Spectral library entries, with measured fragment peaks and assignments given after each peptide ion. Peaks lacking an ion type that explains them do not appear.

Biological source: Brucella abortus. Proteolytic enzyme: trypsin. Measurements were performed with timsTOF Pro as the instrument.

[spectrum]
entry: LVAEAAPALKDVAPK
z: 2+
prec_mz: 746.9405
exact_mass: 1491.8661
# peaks
244.167  8 y2
272.125  35 AEA internal
282.183  4 PAL internal
315.201  3 y3
343.162  11 AEAA internal
410.279  3 PALK internal
413.244  13 b4
414.271  10 y4
428.252  7 ALKD internal
456.284  4 a5
466.266  4 b5-H2O
484.275  8 b5
505.307  4 y10²⁺
555.313  21 b6
624.373  12 PALKDV internal
690.398  4 y14²⁺
841.500  4 y8
938.570  57 y9
1009.602  12 y10
1079.614  9 b11
1209.690  4 y12
1262.699  3 y13-H2O
1280.717  54 y13
1492.872  100 prec
Confidence in the match: almost certain

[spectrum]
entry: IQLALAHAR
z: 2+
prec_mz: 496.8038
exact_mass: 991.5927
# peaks
225.120  4 b2-NH3
242.150  7 b2
319.687  10 y6²⁺
355.234  6 b3
366.187  2 y3-NH3
383.212  14 y3
398.279  4 a4
408.264  6 b4-H2O
409.241  16 b4-NH3
426.277  6 b4
437.227  5 y4-NH3
454.247  30 y4
567.337  52 y5
638.375  67 y6
734.421  6 y7-NH3
747.451  4 b7
751.460  100 y7
862.492  5 y8-NH3
879.518  2 y8
Confidence in the match: almost certain

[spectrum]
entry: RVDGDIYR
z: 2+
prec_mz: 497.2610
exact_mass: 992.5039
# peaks
228.186  2 a2
256.174  2 b2
354.175  2 b3-NH3
371.207  1 b3
451.271  5 y3
526.225  1 b5-NH3
543.252  9 b5
623.318  2 y5
656.337  3 b6
738.341  5 y6
802.372  3 b7-NH3
993.513  100 prec
Confidence in the match: almost certain